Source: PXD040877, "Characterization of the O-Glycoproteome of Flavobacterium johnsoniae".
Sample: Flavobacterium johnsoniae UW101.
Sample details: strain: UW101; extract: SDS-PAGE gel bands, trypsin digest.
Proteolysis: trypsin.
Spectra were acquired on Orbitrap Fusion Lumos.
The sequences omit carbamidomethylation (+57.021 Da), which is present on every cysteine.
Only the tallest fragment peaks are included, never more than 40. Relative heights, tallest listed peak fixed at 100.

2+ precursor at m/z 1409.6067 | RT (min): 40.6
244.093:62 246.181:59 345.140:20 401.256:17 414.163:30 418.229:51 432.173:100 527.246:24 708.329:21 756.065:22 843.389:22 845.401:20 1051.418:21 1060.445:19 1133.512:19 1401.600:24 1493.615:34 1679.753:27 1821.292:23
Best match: STQDIFGEFDGKDYDQEYFDGDVK
Assignment confidence: low
Other candidates: none close
Precursor neutral mass: 2817.199 Da
Identified fragments: 244.093 = QD internal; 246.181 = y2+; 345.140 = TQD internal; 414.163 = b4-H2O+; 418.229 = y4+; 432.173 = b4+; 527.246 = b5-H2O+; 843.389 = y7+; 1493.615 = y12+